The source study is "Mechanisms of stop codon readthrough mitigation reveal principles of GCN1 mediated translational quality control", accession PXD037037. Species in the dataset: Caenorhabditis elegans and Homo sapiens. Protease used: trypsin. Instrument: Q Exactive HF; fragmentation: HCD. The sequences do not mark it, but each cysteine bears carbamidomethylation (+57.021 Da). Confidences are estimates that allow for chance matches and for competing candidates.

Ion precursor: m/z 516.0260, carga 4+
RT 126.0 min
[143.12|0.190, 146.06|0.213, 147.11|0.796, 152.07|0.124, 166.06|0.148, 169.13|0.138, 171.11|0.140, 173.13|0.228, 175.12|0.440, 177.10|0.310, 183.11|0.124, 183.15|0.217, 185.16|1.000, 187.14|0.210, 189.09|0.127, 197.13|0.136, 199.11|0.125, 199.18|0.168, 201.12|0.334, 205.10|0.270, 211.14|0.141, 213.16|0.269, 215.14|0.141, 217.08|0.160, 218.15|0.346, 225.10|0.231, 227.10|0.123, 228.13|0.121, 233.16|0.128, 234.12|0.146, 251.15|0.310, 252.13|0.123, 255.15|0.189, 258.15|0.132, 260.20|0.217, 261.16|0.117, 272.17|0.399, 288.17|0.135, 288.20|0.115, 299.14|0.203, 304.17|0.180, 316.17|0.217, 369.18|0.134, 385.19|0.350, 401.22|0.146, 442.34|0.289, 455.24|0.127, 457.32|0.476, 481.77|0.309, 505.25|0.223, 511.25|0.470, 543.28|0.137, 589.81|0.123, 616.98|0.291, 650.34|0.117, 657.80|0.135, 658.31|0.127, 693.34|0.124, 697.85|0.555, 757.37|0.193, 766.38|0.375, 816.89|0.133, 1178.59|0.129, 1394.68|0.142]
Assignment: IVGFLHSETDLVRDFNAK
Confidence in the match: probable
Molecular formula: C93H145N25O28
Calculated monoisotopic mass: 2060.0691 Da
Backbone bonds with an ion: 7 of 17
Organism: Caenorhabditis elegans
Neutral mass: 2060.075 Da
Residues the ladder does not order: I1-V2, G3-L5, S7-E8, T9-D10, L11-N16
Matched peaks:
m/z 147.11: y1
m/z 185.16: a2
m/z 201.12: y2-NH3
m/z 213.16: b2
m/z 218.15: y2
m/z 304.17: internal-VGF
m/z 455.24: internal-GFLH
m/z 481.77: y8^2+
m/z 511.25: y13^3+
m/z 589.81: y10^2+
m/z 616.98: y16^3+
m/z 697.85: y12^2+
m/z 757.37: y13-H2O^2+
m/z 766.38: y13^2+
m/z 1394.68: y12